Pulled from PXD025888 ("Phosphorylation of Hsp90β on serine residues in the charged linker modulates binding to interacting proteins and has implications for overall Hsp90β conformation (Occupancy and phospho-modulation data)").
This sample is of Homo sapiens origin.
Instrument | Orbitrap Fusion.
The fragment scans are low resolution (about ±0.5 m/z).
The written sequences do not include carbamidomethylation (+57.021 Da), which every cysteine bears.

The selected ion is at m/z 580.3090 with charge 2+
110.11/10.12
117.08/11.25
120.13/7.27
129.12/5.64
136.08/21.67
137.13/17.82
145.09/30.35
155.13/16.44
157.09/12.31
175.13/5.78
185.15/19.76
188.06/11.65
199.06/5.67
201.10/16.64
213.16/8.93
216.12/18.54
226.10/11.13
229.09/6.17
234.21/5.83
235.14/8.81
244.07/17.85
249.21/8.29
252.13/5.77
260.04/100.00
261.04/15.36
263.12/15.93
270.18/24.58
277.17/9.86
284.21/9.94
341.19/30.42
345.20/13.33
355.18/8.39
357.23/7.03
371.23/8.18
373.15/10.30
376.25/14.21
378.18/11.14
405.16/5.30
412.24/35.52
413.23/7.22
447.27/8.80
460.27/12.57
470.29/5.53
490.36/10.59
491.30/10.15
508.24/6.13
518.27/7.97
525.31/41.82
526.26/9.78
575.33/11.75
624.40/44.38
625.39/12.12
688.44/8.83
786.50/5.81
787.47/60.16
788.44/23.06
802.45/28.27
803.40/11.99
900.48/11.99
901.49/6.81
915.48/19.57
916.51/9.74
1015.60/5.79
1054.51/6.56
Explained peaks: 155.13 (y(1) +K(+8)), 270.18 (y(2) +D), 341.19 (y(3) +A), 412.24 (y(4) +A), 525.31 (y(5) +L), 263.12 (y(5)++), 624.40 (y(6) +V), 787.47 (y(7) +Y), 900.48 (y(8) +L), 1015.60 (y(9) +D), 145.09 (b(2) +SG), 260.04 (b(3) +D), 373.15 (b(4) +L), 252.13 (y(2)-H2O), 1054.51 (y(10)-H2O), 355.18 (b(4)-H2O), 518.27 (b(5)-H2O), 117.08 (a(2)), 345.20 (a(4)), 136.08 (immonium Y), 413.23 (y(4) 13C), 526.26 (y(5) 13C), 625.39 (y(6) 13C), 788.44 (y(7) 13C), 901.49 (y(8) 13C)
Candidate: SGDLYVLAADK(+8)
Posterior probability: 99%
Modifications: a heavy SILAC label on K11; Mass error: +1.9 ppm; Matched intensity: 57%; Species: Homo sapiens; Order not shown by the fragments: S1-G2